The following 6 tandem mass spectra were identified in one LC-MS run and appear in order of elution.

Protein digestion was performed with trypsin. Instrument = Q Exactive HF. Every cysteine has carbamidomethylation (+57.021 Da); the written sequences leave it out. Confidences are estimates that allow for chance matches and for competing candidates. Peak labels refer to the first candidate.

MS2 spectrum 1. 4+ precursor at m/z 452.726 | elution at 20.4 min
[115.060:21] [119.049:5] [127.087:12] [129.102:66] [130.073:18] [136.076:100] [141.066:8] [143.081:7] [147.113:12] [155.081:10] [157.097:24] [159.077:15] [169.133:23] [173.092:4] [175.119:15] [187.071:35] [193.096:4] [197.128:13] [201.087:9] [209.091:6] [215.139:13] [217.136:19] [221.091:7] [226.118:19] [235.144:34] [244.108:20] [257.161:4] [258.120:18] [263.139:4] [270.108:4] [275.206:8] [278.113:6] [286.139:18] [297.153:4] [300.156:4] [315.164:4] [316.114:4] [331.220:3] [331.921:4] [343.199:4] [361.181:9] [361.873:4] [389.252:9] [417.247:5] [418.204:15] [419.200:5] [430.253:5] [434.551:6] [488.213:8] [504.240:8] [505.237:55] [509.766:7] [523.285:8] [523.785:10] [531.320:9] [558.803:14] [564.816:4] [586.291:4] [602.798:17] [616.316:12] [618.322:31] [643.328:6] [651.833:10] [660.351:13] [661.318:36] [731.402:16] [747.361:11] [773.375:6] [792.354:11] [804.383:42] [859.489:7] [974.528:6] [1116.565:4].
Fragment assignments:
y(1)	147.113
y(2)	275.206
y(3)	389.252
y(5)	531.320
y(7)	731.402
y(8)	859.489
y(8) 2+	430.253
y(9)	974.528
y(10) 2+	523.285
y(11) 2+	558.803
y(12) 2+	616.316
y(13) 2+	651.833
y(16) 2+	773.375
b(2)	263.139
y(1)-H2O	129.102
b(5)-H2O	488.213
a(2)	235.144
int. YGG	278.113
int. ADK	315.164
int. EAD	316.114
imm(Y)	136.076
y(10) 2+ M+1	523.785
Likeliest peptide: VYGGEADAADKAEAANKK [almost certain]
Elemental formula: C76H122N22O29 | Calculated mass: 1806.8748 Da | Stretches of unproven order: V1-Y2, G3-E5, A12-E13

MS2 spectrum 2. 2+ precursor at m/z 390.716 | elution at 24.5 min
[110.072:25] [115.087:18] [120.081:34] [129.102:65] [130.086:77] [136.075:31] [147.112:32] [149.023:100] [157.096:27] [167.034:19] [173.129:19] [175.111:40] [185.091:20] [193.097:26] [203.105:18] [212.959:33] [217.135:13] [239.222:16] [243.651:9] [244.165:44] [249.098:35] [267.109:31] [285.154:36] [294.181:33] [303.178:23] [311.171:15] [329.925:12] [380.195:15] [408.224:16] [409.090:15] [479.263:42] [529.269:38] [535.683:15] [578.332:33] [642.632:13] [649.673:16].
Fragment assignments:
y(1)	147.112
y(2)	294.181
y(3)	408.224
y(4)	479.263
y(5)	578.332
b(2)	203.105
y(1)-H2O	129.102
y(1)-NH3	130.086
b(2)-H2O	185.091
int. VAN	285.154
imm(F)	120.081
Likeliest peptide: TTVANFK [almost certain]
Elemental formula: C35H57N9O11 | Calculated mass: 779.4178 Da | Stretches of unproven order: none

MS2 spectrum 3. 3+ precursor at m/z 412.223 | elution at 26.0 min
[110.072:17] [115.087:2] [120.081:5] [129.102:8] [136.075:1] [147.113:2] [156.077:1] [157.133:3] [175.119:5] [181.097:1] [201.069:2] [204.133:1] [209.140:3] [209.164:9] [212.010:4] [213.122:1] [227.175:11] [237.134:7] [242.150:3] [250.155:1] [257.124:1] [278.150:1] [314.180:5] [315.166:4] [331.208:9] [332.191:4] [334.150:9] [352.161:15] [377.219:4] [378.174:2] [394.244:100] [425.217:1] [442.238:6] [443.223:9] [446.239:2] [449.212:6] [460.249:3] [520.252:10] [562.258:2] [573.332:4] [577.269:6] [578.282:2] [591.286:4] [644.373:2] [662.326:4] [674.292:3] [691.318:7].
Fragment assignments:
y(1)	147.113
y(2)	204.133
y(3)	332.191
y(4)	460.249
y(5)	573.332
y(6)	644.373
b(2)	237.134
b(3)	352.161
b(4)	449.212
b(5)	520.252
b(6)	591.286
b(7)	662.326
y(1)-H2O	129.102
y(3)-NH3	315.166
y(4)-H2O	442.238
y(4)-NH3	443.223
y(6)-NH3 2+	314.180
b(3)-H2O	334.150
a(2)	209.140
imm(H)	110.072
Likeliest peptide: HVDPAAAIQQGK [almost certain]
Elemental formula: C53H87N17O17 | Calculated mass: 1233.6466 Da | Stretches of unproven order: H1-V2

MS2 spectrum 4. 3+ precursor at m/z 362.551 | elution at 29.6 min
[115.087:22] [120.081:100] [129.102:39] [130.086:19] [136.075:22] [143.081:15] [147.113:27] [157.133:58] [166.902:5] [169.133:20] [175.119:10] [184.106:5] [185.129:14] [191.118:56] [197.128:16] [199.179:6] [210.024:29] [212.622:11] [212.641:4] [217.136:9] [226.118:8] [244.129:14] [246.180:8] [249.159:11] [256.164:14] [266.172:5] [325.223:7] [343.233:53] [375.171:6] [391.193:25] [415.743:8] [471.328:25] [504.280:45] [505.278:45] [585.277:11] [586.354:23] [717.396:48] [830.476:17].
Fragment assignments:
y(1)	147.113
y(2)	246.180
y(3)	343.233
y(4)	471.328
y(5)	586.354
y(6)	717.396
y(7)	830.476
y(7) 2+	415.743
b(2)	185.129
b(3)	256.164
y(1)-H2O	129.102
y(1)-NH3	130.086
y(3)-H2O	325.223
a(2)	157.133
int. MDK	375.171
Likeliest peptide: IAALMDKPVK [almost certain]
Elemental formula: C49H88N12O13S | Calculated mass: 1084.6315 Da | Stretches of unproven order: I1-A2

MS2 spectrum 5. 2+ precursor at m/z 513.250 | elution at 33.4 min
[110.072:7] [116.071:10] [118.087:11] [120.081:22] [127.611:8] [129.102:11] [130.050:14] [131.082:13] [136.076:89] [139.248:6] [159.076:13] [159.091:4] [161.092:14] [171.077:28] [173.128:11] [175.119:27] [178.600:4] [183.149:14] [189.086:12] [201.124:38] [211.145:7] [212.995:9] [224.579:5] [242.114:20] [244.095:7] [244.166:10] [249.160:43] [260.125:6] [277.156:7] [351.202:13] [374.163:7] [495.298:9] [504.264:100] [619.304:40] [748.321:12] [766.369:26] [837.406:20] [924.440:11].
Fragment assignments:
y(1)	175.119
y(5)	619.304
y(6)	766.369
y(7)	837.406
y(8)	924.440
b(2)	189.086
b(3)	260.125
b(2)-H2O	171.077
b(3)-H2O	242.114
a(2)	161.092
imm(F)	120.081
Likeliest peptide: TSAFDVTER [almost certain]
Elemental formula: C43H68N12O17 | Calculated mass: 1024.4825 Da | Stretches of unproven order: D5-E8

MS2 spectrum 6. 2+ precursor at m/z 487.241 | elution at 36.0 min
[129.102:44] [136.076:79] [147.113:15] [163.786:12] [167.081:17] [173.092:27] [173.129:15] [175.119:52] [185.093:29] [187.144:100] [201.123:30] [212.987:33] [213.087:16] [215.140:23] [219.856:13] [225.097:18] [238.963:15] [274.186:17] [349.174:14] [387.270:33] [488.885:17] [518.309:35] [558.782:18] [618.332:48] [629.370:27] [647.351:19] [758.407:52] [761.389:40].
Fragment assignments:
y(1)	175.119
y(2)	274.186
y(3)	387.270
y(4)	518.309
y(5)	647.351
y(6)	761.389
b(2)	213.087
a(2)	185.093
Likeliest peptide: DPNEMLVR [almost certain]
Elemental formula: C40H68N12O14S | Calculated mass: 972.4699 Da | Stretches of unproven order: D1-P2